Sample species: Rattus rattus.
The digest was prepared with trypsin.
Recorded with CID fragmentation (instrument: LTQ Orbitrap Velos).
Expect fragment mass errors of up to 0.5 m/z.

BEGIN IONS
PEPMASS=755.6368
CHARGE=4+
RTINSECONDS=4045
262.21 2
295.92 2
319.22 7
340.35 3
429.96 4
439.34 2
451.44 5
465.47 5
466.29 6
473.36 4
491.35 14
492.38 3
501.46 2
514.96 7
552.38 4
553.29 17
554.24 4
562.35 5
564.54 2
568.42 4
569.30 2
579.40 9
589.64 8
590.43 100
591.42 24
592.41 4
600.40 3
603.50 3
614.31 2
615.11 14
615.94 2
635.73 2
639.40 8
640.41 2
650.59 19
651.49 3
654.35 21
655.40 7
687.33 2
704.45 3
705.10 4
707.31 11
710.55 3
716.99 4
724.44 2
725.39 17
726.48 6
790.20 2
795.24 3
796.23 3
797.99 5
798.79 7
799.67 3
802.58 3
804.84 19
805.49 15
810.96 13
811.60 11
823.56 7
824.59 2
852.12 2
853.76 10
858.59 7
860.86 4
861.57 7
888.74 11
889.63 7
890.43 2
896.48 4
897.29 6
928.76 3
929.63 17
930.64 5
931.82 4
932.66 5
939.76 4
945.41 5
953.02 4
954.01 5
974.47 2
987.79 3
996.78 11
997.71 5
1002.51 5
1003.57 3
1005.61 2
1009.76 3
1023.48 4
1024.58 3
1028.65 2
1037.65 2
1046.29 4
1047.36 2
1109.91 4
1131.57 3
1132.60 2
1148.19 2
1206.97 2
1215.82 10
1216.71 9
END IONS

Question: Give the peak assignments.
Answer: 262.21 = y_2, 319.22 = y_3, 466.29 = y_4, 553.29 = y_5, 654.35 = y_6, 725.39 = y_7, 1002.51 = y_9, 1131.57 = y_10, 804.84 = y_14 2+, 896.48 = y_16 2+, 996.78 = y_18 2+, 1215.82 = y_24 2+, 491.35 = b_2, 590.43 = b_3, 858.59 = b_7, 929.63 = b_8, 1028.65 = b_9, 579.40 = b_10 2+, 615.11 = b_11 2+, 650.59 = b_12 2+, 888.74 = b_16 2+, 473.36 = b_2-H2O, 707.31 = b_13 2+ or y_7-H2O, 492.38 = b_2 M+1, 554.24 = y_5 M+1, 591.42 = b_3 M+1, 655.40 = y_6 M+1, 930.64 = b_8 M+1, 1003.57 = y_9 M+1, 1132.60 = y_10 M+1

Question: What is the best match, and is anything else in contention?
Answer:
1. [iTRAQ8plex]-SVVPGGGAVEAALSIYLENYATSM[Oxidation]GSR, 99%

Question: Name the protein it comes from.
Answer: T-complex protein 1 subunit alpha (Tcp1, P28480, Rattus norvegicus), residues 407 to 433.

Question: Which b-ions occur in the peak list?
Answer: b2, b3, b7, b8, b9, b10, b11, b12 and b16.